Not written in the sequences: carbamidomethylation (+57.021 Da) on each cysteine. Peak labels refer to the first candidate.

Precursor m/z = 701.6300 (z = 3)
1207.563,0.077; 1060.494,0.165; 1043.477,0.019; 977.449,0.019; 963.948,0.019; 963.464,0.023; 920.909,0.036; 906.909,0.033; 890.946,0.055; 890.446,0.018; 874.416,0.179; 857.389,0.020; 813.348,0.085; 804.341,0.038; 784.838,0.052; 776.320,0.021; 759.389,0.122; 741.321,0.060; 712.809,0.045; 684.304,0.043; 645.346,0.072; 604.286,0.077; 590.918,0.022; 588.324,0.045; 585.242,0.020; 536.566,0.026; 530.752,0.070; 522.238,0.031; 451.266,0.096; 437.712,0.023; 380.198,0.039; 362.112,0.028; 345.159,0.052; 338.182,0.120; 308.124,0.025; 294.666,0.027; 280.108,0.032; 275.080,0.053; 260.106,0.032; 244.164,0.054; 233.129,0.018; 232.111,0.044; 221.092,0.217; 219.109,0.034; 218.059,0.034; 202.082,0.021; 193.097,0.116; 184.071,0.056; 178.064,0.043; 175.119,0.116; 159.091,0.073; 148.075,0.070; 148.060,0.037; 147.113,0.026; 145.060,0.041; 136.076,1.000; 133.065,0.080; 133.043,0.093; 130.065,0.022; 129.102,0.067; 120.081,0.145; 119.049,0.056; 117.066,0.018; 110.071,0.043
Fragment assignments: 175.12 (y1 +R) | 338.18 (y2 +Y) | 451.27 (y3 +L) | 588.32 (y4 +H) | 294.67 (y4 2+) | 645.35 (y5 +G) | 759.39 (y6 +N) | 380.20 (y6 2+) | 874.42 (y7 +D) | 437.71 (y7 2+) | 1060.49 (y8 +W) | 530.75 (y8 2+) | 1207.56 (y9 +F) | 604.29 (y9 2+) | 684.30 (y10 2+ +C) | 712.81 (y11 2+ +G) | 741.32 (y12 2+ +G) | 784.84 (y13 2+ +S) | 813.35 (y14 2+ +G) | 857.39 (y7-NH3) | 1043.48 (y8-NH3) | 522.24 (y8-NH3 2+) | 776.32 (y13-NH3 2+) | 804.34 (y14-H2O 2+) | 117.07 (int GS-CO) | 145.06 (int GS) | 184.07 (int GSG-H2O) | 193.10 (int YG-CO) | 202.08 (int GSG) | 218.06 (int GC) | 221.09 (int YG) | 275.08 (int GGC) | 308.12 (int YGS) | 362.11 (int SGGC) | 110.07 (immonium H) | 120.08 (immonium F) | 133.04 (immonium C(cam)) | 136.08 (immonium Y) | 159.09 (immonium W)
Peptide call: (+43.01)-AEAYGSGGCFWDNGHLYR - confident, 99%
Monoisotopic mass: 2101.8701 Da; Bond coverage: 14 of 17; From protein: Phosphoinositide-3-kinase-interacting protein 1 (PIK3IP1, Q96FE7); Location: 17-34; Organism: Homo sapiens

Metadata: This sample is of Homo sapiens origin. Recorded for this sample: material: urine; clinical group: healthy; extract: protein fraction (ultrafiltration retentate, digested); fraction: fraction 7-9; method: LC-MS/MS, Q Exactive. The fragments were produced by HCD.